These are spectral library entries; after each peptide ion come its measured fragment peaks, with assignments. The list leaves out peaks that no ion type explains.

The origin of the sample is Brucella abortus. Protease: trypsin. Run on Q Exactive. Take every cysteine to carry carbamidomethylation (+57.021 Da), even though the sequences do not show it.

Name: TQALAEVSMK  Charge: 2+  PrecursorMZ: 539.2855
129.10	840 [y1-H2O]
130.09	721 [y1-NH3]
147.11	1808 [y1]
157.13	440 [internal AL-CO]
185.13	798 [internal AL]
201.09	956 [internal AE]
202.12	660 [a2]
212.10	1274 [b2-H2O]
230.11	8438 [b2]
256.17	707 [internal ALA]
278.15	1071 [y2]
283.14	472 [b3-H2O]
296.16	285 [internal LAE-H2O]
314.17	723 [internal LAE]
365.19	4187 [y3]
385.21	1525 [internal ALAE]
464.26	2439 [y4]
479.75	1118 [y9-H2O^2+]
593.30	2002 [y5]
664.33	4939 [y6]
777.42	3955 [y7]
848.46	10000 [y8]
959.48	1567 [y9-NH3]
Certainty: almost certain, 99%

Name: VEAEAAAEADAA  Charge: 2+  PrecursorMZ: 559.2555
161.09	9766 [y2]
229.12	10000 [b2]
258.11	4151 [y3-H2O]
300.16	4975 [b3]
500.24	5421 [b5]
571.27	9851 [b6]
642.31	5640 [b7]
771.35	6352 [b8]
Certainty: almost certain, 99%

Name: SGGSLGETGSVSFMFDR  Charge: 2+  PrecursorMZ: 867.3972
120.08	1661 [immonium F]
175.12	2827 [y1]
271.10	2797 [b4-H2O]
289.11	1816 [b4]
384.19	1985 [b5-H2O]
437.21	1284 [y3]
802.36	3751 [y6]
901.42	1750 [y7]
988.45	1528 [y8]
1045.48	7126 [y9]
1146.53	6961 [y10]
1275.57	2745 [y11]
1332.59	10000 [y12]
Certainty: almost certain, 99%

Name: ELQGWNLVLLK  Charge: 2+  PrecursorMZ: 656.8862
147.11	5132 [y1]
159.09	3457 [immonium W]
215.14	9707 [a2]
225.12	3579 [b2-H2O]
242.15	1260 [internal LQ]
260.20	3623 [y2]
327.20	1774 [internal NLV]
353.18	4380 [b3-H2O]
358.15	858 [internal GWN]
373.28	5747 [y3]
410.20	2085 [b4-H2O]
440.29	1494 [internal NLVL]
471.24	1746 [internal GWNL]
472.35	3359 [y4]
527.31	2484 [y9-NH3^2+]
585.43	1613 [y5]
596.28	757 [b5-H2O]
699.48	4827 [y6]
823.41	1799 [b7-H2O]
885.55	1864 [y7]
942.58	10000 [y8]
1053.62	2969 [y9-NH3]
1070.63	2323 [y9]
Certainty: almost certain, 99%